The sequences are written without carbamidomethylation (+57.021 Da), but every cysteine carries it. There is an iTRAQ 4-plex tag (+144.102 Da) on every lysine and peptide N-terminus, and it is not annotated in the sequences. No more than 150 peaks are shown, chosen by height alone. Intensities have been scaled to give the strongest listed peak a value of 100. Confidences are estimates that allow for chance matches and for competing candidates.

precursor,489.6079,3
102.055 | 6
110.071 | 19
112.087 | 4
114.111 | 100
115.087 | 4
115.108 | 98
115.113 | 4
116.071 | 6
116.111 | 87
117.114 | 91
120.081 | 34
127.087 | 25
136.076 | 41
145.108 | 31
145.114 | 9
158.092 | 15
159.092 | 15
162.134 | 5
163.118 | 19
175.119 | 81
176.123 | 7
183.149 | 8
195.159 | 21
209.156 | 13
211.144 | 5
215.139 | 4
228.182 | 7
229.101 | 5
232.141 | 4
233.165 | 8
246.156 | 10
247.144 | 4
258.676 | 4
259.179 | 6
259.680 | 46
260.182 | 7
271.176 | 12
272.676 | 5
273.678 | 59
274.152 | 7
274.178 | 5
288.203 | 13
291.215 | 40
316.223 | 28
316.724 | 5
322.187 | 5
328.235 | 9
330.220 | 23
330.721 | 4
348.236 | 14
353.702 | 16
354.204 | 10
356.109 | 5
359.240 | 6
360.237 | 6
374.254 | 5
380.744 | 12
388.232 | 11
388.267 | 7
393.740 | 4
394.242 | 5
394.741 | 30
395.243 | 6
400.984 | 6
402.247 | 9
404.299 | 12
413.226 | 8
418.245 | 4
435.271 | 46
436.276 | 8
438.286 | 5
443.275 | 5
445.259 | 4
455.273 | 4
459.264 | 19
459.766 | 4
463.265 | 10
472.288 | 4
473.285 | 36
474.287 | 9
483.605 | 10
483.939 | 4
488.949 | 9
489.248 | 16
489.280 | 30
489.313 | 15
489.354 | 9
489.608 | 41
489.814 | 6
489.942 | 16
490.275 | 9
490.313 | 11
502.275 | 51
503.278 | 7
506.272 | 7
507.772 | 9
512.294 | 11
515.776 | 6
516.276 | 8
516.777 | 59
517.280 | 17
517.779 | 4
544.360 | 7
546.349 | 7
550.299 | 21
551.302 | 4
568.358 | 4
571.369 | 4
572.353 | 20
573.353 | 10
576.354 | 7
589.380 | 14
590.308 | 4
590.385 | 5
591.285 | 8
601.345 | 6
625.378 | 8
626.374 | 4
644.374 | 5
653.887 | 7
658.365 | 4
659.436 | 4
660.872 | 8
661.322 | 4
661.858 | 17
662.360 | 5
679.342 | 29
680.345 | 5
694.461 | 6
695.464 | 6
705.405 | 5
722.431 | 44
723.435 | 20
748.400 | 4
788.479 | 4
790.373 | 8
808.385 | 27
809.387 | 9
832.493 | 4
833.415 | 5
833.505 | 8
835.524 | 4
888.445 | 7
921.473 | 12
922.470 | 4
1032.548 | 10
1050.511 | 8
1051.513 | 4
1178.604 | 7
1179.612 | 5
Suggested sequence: KELEEDFIR
Confidence in the match: confident
Calculated mass: 1465.8020 Da
Cleavages seen: 8 of 8
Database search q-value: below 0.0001
Observed mass: 1465.802 Da
Residues the ladder does not order: none
Ions assigned:
imm E: 102.055
imm R-NH3: 112.087
reporter: 114.111
reporter: 115.108
reporter: 115.113
reporter: 116.111
reporter: 117.114
imm F: 120.081
cleaved tag: 145.108
y1-NH3: 158.092
y1: 175.119
y1 M+1: 176.123
b1(2+): 209.156
y2-NH3: 271.176
b2(2+): 273.678
b2(2+) M+1: 274.178
y2: 288.203
b3(2+): 330.220
b3(2+) M+1: 330.721
b4(2+): 394.741
b4(2+) M+1: 395.243
y3-NH3: 418.245
y3: 435.271
y3 M+1: 436.276
b5(2+): 459.264
b5(2+) M+1: 459.766
p-H2O(3+): 483.605
p-H2O(3+) M+1: 483.939
p(3+): 489.608
p(3+) M+1: 489.942
p(3+) M+2: 490.275
b6-H2O(2+): 507.772
b6(2+): 516.777
b6(2+) M+1: 517.280
b6(2+) M+2: 517.779
b2: 546.349
y4: 550.299
y4 M+1: 551.302
b7(2+): 590.308
b3: 659.436
y5: 679.342
y5 M+1: 680.345
b4: 788.479
y6-H2O: 790.373
y6: 808.385
y6 M+1: 809.387
y7: 921.473
y7 M+1: 922.470
b6: 1032.548
y8: 1050.511
y8 M+1: 1051.513

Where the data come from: The analysed material came from Mus musculus. The sample: material: sperm; itraq mix: Cmtm4 knockout and wild type. The proteins were cleaved with trypsin. Instrument = Q Exactive.